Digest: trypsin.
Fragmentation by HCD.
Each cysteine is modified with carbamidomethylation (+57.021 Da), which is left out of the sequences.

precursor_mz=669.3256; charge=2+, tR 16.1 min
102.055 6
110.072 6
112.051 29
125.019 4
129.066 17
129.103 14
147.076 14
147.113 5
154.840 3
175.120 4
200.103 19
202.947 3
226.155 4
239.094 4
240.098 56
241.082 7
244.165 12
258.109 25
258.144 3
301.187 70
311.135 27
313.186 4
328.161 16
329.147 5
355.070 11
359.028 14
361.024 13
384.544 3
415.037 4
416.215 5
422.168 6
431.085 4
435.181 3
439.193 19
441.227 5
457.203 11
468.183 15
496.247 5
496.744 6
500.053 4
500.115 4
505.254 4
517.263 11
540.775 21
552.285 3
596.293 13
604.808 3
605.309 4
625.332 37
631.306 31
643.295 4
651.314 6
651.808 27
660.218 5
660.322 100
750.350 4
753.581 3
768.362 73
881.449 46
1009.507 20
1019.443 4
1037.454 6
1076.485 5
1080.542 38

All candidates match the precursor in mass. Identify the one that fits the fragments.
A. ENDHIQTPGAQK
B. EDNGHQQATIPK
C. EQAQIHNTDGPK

Which one? C, EQAQIHNTDGPK. Tally of matched b and y ions: 2 for A, 3 for B and 18 for C.

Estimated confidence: near certain
Marked peaks: 102.055: a1; 110.072: H immonium; 129.103: y1-18; 147.113: y1; 200.103: int QA; 226.155: y2-18; 240.098: b2-18; 241.082: b2-17; 244.165: y2; 258.109: b2; 301.187: y3; 311.135: b3-18; 313.186: int AQI; 328.161: int QAQ; 329.147: b3; 416.215: y4; 439.193: b4-18; 441.227: y8^2; 457.203: b4; 468.183: int HNTD; 496.247: y9-18^2; 496.744: y9-17^2; 505.254: y9^2; 517.263: y5; 540.775: y10^2; 552.285: b5-18; 596.293: y11-17^2; 604.808: y11^2; 605.309: y11^2 M+1; 631.306: y6; 660.322: precursor-18^2; 750.350: y7-18; 768.362: y7; 881.449: y8; 1009.507: y9; 1019.443: b9-18; 1037.454: b9; 1076.485: b10-18; 1080.542: y10